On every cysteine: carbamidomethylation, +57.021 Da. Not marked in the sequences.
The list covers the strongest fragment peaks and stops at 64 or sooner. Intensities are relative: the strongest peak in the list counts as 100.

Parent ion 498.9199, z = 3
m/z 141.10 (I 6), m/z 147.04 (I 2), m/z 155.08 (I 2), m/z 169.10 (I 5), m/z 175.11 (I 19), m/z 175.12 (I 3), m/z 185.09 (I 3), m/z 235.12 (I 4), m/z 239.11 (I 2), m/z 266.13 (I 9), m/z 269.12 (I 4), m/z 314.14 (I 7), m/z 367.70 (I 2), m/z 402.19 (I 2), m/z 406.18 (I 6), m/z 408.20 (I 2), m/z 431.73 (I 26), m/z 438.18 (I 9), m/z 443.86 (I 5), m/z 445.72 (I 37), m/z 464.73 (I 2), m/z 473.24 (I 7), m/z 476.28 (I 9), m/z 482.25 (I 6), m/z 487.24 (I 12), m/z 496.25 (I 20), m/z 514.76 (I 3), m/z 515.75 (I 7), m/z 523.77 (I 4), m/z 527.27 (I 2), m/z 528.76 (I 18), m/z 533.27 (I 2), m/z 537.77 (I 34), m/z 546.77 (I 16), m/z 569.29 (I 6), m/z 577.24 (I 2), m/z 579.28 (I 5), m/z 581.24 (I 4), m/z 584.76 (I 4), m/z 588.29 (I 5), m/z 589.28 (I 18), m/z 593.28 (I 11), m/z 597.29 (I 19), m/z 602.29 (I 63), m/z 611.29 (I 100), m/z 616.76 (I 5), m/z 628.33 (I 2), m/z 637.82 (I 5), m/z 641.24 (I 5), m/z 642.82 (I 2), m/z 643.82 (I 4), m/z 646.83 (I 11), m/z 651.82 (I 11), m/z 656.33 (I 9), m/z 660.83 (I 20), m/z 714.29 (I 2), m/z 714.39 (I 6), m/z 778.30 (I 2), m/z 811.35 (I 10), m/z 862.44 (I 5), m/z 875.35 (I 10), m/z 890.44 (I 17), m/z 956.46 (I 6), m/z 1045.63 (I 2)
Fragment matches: [(611.29, "b(11)^2+"), (602.29, "b(11)-H2O^2+"), (445.72, "b(8)^2+"), (537.77, "b(10)-H2O^2+"), (660.83, "b(12)^2+"), (496.25, "b(9)^2+"), (175.11, "y(2)"), (890.44, "b(8)"), (546.77, "b(10)^2+"), (487.24, "b(9)-H2O^2+"), (651.82, "b(12)-H2O^2+"), (656.33, "b(6)"), (266.13, "b(3)"), (569.29, "b(5)"), (862.44, "a(8)"), (235.12, "internal PH"), (185.09, "internal SP"), (239.11, "internal HT"), (533.27, "y(10)-NH3^2+"), (628.33, "a(6)")]
Candidate: AGHFRSPHTTEVVG
Est. probability: 99%
Other contenders: none
Modifications: none; Formula: C65H99N21O20; Calculated monoisotopic mass: 1493.7375 Da; Precursor mass error: +0.2 ppm; Intensity explained: 58%; Cleavages seen: 8 of 13; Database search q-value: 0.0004; Taxon: Mus musculus; Observed mass: 1493.738 Da; Order not shown by the fragments: A1-H3, F4-R5, P7-H8, V13-G14

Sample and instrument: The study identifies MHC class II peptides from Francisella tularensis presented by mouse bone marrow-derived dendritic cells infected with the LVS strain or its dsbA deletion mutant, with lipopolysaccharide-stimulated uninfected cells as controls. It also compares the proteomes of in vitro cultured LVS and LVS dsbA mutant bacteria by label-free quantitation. Note that the peptides were measured with no protease digestion. Which instrument? Q Exactive.